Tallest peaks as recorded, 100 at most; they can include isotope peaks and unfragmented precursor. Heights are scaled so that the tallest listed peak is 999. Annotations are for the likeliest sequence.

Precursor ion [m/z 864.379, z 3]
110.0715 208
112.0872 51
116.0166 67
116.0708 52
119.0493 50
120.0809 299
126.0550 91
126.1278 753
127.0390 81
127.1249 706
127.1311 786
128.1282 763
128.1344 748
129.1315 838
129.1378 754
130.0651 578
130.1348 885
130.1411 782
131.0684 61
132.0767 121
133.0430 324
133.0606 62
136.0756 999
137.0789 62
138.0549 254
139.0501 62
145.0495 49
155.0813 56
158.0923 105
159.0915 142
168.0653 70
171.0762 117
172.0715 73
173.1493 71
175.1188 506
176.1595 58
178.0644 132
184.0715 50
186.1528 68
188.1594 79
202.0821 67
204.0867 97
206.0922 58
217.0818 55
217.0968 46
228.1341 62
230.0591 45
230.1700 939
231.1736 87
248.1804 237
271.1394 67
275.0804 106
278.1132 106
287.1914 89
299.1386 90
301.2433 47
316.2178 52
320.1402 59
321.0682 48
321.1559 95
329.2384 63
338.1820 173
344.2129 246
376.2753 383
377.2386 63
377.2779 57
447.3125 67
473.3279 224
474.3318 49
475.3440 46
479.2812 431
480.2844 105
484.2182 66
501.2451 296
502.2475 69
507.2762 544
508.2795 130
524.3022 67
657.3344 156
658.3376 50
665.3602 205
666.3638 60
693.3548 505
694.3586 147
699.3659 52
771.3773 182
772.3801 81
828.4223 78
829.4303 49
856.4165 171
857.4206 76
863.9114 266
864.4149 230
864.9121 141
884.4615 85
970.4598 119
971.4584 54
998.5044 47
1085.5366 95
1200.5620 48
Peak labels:
mz,ion
175.1188,y1
338.1820,y2
501.2451,y3
657.3344,y5
771.3773,y6
884.4615,y7
998.5044,y8
1085.5366,y9
1200.5620,y10
287.1914,b1
344.2129,b2
507.2762,b3
693.3548,b4
856.4165,b5
970.4598,b6
158.0923,y1-NH3
321.1559,y2-NH3
484.2182,y3-NH3
316.2178,a2
479.2812,a3
665.3602,a4
828.4223,a5
172.0715,internal-NG
184.0715,internal-SN-H2O
202.0821,internal-SN
217.0818,internal-TD
228.1341,internal-NL
271.1394,internal-NGV
275.0804,internal-NC[+57.0215]
278.1132,internal-YN
321.0682,internal-C[+57.0215]C[+57.0215]
112.0872,immonium R-NH3
133.0430,immonium C(cam)
136.0756,immonium Y
159.0915,immonium W
230.1700,tag ion
126.1278,reporter
127.1249,reporter
127.1311,reporter
128.1282,reporter
128.1344,reporter
129.1315,reporter
129.1378,reporter
130.1348,reporter
130.1411,reporter
137.0789,immonium Y isotope
231.1736,tag ion isotope
480.2844,a3 isotope
502.2475,y3 isotope
508.2795,b3 isotope
658.3376,y5 isotope
666.3638,a4 isotope
694.3586,b4 isotope
772.3801,y6 isotope
829.4303,a5 isotope
857.4206,b5 isotope
971.4584,b6 isotope
First choice: [+229.1629]-GGYWYNC[+57.0215]C[+57.0215]TDSNLNGVYYR
Match confidence: 0.99
Alternative assignments: none
Formula: C111[13C]4H160N29[15N]O35S2 | Intensity explained: 75% | Bond coverage: 15 of 18 | Observed mass: 2590.115 Da | Residues whose order the peaks leave open: C7-T9, G15-V16

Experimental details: Sampled organism(s): Homo sapiens. The sample: run type: fraction series; material: corneal stroma tissue (surgical lenticule); clinical group: myopia; tmt channels: low myopia (3 pools) and high myopia (3 pools); fraction: fraction 8. The digest was prepared with trypsin. The fragmentation method was HCD, and the measurements were made on Q Exactive.